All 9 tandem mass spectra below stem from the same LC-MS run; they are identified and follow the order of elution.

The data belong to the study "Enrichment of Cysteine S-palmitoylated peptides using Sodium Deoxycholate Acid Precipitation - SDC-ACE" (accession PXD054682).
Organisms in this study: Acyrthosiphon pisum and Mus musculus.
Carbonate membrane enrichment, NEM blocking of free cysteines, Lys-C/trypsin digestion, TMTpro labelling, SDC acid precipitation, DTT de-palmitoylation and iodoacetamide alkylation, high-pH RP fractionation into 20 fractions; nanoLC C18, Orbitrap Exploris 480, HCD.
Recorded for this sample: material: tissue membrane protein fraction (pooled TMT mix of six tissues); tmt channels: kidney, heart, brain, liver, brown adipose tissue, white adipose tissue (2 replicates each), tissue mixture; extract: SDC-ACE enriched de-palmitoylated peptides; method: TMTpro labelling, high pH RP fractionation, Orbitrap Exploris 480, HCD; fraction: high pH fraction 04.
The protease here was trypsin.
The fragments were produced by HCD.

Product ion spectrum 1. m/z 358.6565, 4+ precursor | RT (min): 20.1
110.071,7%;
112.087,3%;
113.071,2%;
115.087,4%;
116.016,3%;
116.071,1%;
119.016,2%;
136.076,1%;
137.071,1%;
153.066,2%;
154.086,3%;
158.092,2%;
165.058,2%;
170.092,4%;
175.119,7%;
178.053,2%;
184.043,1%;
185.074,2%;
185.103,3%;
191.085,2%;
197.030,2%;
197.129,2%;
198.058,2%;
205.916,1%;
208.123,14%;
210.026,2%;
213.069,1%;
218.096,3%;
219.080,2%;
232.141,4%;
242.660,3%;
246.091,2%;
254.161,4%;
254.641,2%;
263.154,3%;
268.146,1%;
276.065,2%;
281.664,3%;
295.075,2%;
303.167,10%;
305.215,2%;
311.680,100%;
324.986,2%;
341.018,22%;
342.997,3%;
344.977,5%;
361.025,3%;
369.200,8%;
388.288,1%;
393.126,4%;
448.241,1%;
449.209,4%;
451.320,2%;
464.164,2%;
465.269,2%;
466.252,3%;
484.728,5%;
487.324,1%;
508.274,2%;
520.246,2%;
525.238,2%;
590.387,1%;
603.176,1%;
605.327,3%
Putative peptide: NMM(+15.99)AAC(+57.02)DPRHGR
Conf.: 0.95
Theoretical neutral mass: 1430.5966 Da | Error: +0.2 ppm | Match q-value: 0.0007
Peak assignments: 110.071 imm H | 112.087 imm R-NH3 | 158.092 y1-NH3 | 175.119 y1 | 185.103 y3(2+) | 191.085 internal M(+15.99)A-CO | 208.123 y5(3+) | 218.096 a2 | 219.080 internal M(+15.99)A | 232.141 y2 | 246.091 b2 | 254.161 internal PR | 254.641 y4-NH3(2+) | 263.154 y4(2+) | 276.065 internal C(+57.02)D | 303.167 y5-NH3(2+) | 311.680 y5(2+) | 369.200 y3 | 393.126 b3 | 448.241 internal PRHG | 449.209 y7(2+) | 464.164 b4 | 484.728 y8(2+) | 508.274 y4-NH3 | 520.246 y9(2+) | 605.327 y5-NH3

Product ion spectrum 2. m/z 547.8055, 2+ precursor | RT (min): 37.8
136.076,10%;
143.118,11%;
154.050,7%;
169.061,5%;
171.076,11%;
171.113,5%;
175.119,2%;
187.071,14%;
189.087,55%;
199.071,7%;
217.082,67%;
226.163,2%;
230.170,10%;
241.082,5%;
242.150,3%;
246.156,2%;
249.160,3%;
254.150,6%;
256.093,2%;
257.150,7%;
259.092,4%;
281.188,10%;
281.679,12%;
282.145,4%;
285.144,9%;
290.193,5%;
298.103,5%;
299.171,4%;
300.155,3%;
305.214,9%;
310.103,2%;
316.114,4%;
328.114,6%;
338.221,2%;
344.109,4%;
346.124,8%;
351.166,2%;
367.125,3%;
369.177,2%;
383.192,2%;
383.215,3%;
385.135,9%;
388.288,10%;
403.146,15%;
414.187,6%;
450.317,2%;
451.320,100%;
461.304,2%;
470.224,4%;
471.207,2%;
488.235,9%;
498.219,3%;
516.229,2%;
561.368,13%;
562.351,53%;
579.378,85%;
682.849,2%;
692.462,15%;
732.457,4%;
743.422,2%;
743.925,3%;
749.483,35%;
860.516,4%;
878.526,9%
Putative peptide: SEEGLQK(+304.21)
Conf.: 0.98
Theoretical neutral mass: 1093.5940 Da | Error: +2.2 ppm | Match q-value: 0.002 | From protein: 11-beta-hydroxysteroid dehydrogenase 1 (Hsd11b1, P50172) | Location: 67-73
Peak assignments: 143.118 internal GL-CO | 169.061 internal EG-H2O | 171.113 internal GL | 187.071 internal EG | 189.087 a2 | 199.071 b2-H2O | 217.082 b2 | 241.082 internal EE-H2O | 242.150 internal LQ | 259.092 internal EE | 282.145 internal EGL-H2O | 298.103 internal EEG-H2O | 299.171 internal GLQ | 300.155 internal EGL | 305.214 cleaved tag | 316.114 internal EEG | 328.114 b3-H2O | 346.124 b3 | 385.135 b4-H2O | 403.146 b4 | 451.320 y1 | 488.235 a5 | 498.219 b5-H2O | 516.229 b5 | 561.368 y2-H2O | 562.351 y2-NH3 | 579.378 y2 | 692.462 y3 | 732.457 y4-NH3 | 749.483 y4 | 860.516 y5-H2O | 878.526 y5

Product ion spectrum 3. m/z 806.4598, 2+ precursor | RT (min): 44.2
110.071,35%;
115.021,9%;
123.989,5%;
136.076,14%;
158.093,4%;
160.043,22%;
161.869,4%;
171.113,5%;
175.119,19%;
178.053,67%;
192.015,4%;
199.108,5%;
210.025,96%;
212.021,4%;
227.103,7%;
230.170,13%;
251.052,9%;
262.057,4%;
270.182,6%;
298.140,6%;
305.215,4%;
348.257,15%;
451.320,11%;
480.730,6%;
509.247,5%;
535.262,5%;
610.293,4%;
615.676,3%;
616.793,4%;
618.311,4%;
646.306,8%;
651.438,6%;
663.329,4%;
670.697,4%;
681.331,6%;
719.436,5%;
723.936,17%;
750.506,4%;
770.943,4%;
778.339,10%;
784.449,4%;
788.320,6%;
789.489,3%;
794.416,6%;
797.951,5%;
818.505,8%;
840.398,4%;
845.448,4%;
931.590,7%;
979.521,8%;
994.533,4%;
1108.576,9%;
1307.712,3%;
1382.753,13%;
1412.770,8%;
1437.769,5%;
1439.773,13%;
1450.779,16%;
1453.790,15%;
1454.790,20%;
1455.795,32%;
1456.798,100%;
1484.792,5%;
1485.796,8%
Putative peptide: AK(+304.21)NTVIATGGYGR
Conf.: 0.90
Theoretical neutral mass: 1610.9065 Da | Error: -0.9 ppm | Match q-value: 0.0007 | From protein: Succinate dehydrogenase [ubiquinone] flavoprotein subunit, mitochondrial (Sdha, Q8K2B3) | Location: 249-261
Peak assignments: 136.076 imm Y | 158.093 y1-NH3 | 175.119 y1 | 305.215 cleaved tag | 509.247 y5 | 610.293 y6 | 681.331 y7 | 719.436 b4 | 770.943 y12(2+) | 794.416 y8 | 797.951 precursor-NH3(2+) | 818.505 b5 | 931.590 b6 | 994.533 y10 | 1108.576 y11

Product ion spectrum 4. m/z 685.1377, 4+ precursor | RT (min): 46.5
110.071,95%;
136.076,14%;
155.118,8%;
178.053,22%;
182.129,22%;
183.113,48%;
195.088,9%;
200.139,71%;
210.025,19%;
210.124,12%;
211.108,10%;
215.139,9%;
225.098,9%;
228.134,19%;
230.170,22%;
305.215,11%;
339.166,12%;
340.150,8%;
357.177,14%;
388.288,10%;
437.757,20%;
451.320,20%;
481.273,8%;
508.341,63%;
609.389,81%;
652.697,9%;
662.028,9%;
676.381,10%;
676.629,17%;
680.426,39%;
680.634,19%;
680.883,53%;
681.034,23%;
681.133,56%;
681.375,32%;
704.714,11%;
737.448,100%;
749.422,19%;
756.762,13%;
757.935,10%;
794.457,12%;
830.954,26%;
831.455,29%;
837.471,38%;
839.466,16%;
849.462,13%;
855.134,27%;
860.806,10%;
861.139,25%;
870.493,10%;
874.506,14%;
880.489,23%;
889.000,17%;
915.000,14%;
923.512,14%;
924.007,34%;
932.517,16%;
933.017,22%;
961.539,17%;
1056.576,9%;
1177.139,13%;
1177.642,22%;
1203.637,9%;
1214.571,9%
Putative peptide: QVEIAQREGAK(+304.21)YVSHGATGK(+304.21)
Conf.: 0.99
Theoretical neutral mass: 2736.5168 Da | Error: +1.8 ppm | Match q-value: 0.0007 | From protein: Argininosuccinate synthase (Ass1, P16460) | Location: 102-121
Peak assignments: 110.071 imm H | 136.076 imm Y | 195.088 internal HG | 200.139 a2 | 210.124 b2-H2O | 211.108 b2-NH3 | 225.098 internal SH | 228.134 b2 | 305.215 cleaved tag | 339.166 b3-H2O | 340.150 b3-NH3 | 357.177 b3 | 437.757 y6(2+) | 451.320 y1 | 481.273 y7(2+) | 508.341 y2 | 609.389 y3 | 680.426 y4 | 680.634 precursor-H2O(4+) | 680.883 precursor-NH3(4+) | 681.133 precursor-NH3(4+) M+1 | 737.448 y5 | 749.422 b11-NH3(2+) | 756.762 y16(3+) | 757.935 b11(2+) | 794.457 y17(3+) | 830.954 b12-NH3(2+) | 831.455 b12-NH3(2+) M+1 | 837.471 y18(3+) | 839.466 b12(2+) | 870.493 y19(3+) | 874.506 y6 | 880.489 b13-NH3(2+) | 889.000 b13(2+) | 923.512 b14-H2O(2+) | 924.007 b14-NH3(2+) | 932.517 b14(2+) | 933.017 b14(2+) M+1 | 961.539 y7

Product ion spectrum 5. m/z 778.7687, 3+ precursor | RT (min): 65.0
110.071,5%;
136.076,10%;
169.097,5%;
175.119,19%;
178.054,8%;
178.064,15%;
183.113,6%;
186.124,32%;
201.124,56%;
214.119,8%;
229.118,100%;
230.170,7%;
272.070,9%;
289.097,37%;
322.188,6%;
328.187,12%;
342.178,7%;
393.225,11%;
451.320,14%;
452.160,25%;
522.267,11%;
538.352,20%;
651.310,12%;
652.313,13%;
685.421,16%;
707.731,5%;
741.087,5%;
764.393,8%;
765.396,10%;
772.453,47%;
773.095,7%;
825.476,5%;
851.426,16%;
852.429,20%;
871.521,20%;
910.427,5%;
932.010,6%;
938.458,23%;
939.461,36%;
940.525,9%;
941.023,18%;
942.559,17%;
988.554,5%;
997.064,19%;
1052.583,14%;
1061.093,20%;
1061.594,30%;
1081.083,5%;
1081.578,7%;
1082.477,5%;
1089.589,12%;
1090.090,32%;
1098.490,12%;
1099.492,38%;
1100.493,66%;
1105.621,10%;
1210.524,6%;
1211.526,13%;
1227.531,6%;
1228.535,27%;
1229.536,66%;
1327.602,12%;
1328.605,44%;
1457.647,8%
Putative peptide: NVQLTENEIRGLC(+57.02)LK(+304.21)SR
Conf.: 0.90
Theoretical neutral mass: 2333.2810 Da | Error: +1.4 ppm | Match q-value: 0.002 | From protein: Serine/threonine-protein phosphatase PP1-alpha catalytic subunit (Ppp1ca, P62137) | Location: 27-43
Peak assignments: 175.119 y1 | 186.124 a2 | 214.119 b2 | 342.178 b3 | 707.731 y15(3+) | 773.095 precursor-NH3(3+) | 825.476 y11(2+) | 910.427 b8-H2O | 932.010 y13-NH3(2+) | 940.525 y13(2+) | 941.023 y13(2+) M+1 | 988.554 y14-NH3(2+) | 997.064 y14(2+) | 1052.583 y15-NH3(2+) | 1061.093 y15(2+) | 1061.594 y15(2+) M+1

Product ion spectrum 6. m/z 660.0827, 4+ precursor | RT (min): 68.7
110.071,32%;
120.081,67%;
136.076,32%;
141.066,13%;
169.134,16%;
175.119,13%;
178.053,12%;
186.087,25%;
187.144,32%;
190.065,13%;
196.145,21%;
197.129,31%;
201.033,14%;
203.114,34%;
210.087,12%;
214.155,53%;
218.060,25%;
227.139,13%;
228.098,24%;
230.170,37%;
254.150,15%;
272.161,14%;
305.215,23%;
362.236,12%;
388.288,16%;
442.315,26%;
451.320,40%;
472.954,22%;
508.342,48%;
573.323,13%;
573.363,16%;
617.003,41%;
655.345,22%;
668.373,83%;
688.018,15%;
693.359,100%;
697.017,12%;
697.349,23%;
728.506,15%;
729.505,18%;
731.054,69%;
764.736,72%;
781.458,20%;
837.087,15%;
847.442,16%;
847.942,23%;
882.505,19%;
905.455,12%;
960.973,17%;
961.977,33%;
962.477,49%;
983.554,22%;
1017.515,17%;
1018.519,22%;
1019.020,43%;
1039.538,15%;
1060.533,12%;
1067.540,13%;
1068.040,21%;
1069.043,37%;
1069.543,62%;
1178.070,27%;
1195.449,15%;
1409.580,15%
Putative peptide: GAGC(+57.02)TINDMWDRDFDK(+304.21)K(+304.21)
Conf.: 0.99
Theoretical neutral mass: 2636.2972 Da | Error: +1.7 ppm | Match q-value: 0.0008 | From protein: 4-hydroxybenzoate polyprenyltransferase, mitochondrial (Coq2, Q66JT7) | Location: 124-140
Peak assignments: 120.081 imm F | 186.087 b3 | 305.215 cleaved tag | 442.315 y2(2+) | 451.320 y1 | 472.954 y6(3+) | 573.323 y8(3+) | 573.363 y4(2+) | 617.003 y9(3+) | 655.345 y10(3+) | 693.359 y11(3+) | 731.054 y12(3+) | 764.736 y13(3+) | 837.087 y15(3+) | 1039.538 y11(2+)

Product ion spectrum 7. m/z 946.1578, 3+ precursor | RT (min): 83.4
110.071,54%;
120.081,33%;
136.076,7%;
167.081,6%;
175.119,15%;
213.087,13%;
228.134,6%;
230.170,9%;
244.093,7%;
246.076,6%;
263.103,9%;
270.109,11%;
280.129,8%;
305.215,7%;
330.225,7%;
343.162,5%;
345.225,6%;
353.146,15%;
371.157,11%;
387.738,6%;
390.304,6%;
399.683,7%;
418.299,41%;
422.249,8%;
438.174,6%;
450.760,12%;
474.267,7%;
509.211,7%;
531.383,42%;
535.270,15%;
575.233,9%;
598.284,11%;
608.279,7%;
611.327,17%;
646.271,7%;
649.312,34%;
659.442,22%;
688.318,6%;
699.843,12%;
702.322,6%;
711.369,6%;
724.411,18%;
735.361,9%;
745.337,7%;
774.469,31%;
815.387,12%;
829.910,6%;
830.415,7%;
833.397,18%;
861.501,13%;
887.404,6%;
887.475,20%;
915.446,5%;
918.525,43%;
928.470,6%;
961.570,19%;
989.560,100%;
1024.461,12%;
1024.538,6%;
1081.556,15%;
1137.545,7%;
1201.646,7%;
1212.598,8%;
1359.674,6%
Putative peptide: (+304.21)-LLQDSGAPDGTLNIIHGQHDAVNF
Conf.: 0.99
Theoretical neutral mass: 2835.4476 Da | Error: +1.4 ppm | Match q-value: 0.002 | From protein: Methylmalonate-semialdehyde/malonate-semialdehyde dehydrogenase [acylating], mitochondrial (Aldh6a1, Q9EQ20) | Location: 224-247 | Specificity: one end was not made by the enzyme
Peak assignments: 110.071 imm H | 120.081 imm F | 213.087 internal PD | 228.134 internal LN | 244.093 internal QD | 263.103 y2-NH3 | 270.109 internal PDG | 280.129 y2 | 305.215 cleaved tag | 371.157 internal PDGT | 390.304 a1 | 418.299 b1 | 438.174 internal GQHD | 531.383 b2 | 598.284 internal PDGTLN | 659.442 b3 | 702.322 y6 | 774.469 b4 | 861.501 b5 | 887.404 y8 | 915.446 y17-H2O(2+) | 918.525 b6 | 961.570 a7 | 989.560 b7 | 1024.461 y9 | 1137.545 y10 | 1201.646 b9

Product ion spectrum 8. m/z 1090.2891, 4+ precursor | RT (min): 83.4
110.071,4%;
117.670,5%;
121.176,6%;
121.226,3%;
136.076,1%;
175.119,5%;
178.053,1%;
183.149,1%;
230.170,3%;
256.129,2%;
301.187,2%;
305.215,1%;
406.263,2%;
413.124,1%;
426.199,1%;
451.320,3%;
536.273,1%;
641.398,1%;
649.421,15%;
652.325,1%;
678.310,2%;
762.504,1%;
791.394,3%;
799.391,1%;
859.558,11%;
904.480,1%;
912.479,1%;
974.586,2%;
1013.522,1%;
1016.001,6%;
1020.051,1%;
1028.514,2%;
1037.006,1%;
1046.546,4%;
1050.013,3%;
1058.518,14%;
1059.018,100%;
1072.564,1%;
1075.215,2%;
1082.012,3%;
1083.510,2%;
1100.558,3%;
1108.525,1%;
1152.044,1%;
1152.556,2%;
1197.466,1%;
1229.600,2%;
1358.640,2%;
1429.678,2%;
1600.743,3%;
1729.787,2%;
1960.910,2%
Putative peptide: IPGTSTYAISSLSPVTLTEHSC(+57.02)PC(+57.02)GEVLEC(+57.02)HDPLPTK(+304.21)
Conf.: 0.90
Theoretical neutral mass: 4357.1241 Da | Error: +0.7 ppm | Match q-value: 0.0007 | From protein: Sodium-dependent phosphate transport protein 2A (Slc34a1, Q60825) | Location: 41-77
Peak assignments: 110.071 imm H | 136.076 imm Y | 183.149 a2 | 305.215 cleaved tag | 451.320 y1 | 649.421 y3 | 762.504 y4 | 791.394 b8 | 859.558 y5 | 904.480 b9 | 974.586 y6 | 1108.525 y16(2+)

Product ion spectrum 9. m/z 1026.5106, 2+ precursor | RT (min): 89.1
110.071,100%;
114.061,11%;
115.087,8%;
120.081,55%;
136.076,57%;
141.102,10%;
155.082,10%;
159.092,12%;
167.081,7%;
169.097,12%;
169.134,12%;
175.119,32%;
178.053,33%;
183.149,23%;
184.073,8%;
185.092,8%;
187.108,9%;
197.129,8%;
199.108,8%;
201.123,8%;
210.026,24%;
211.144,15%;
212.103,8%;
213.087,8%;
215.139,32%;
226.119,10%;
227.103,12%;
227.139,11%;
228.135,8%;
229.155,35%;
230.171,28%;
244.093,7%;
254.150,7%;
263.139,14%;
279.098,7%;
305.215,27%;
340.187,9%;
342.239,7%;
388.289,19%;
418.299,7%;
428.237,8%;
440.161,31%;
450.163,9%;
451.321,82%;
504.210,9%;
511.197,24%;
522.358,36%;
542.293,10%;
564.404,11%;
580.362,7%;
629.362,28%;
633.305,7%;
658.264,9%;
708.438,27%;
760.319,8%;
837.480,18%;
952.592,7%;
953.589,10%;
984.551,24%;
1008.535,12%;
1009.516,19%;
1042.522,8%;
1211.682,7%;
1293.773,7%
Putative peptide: YDGNVYENLFEWAK(+304.21)
Conf.: 0.99
Theoretical neutral mass: 2050.9961 Da | Error: +5.1 ppm | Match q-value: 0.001
Peak assignments: 120.081 imm F | 136.076 imm Y | 159.092 imm W | 279.098 b2 | 305.215 cleaved tag | 450.163 b4 | 451.321 y1 | 522.358 y2 | 708.438 y3 | 837.480 y4 | 984.551 y5 | 1211.682 y7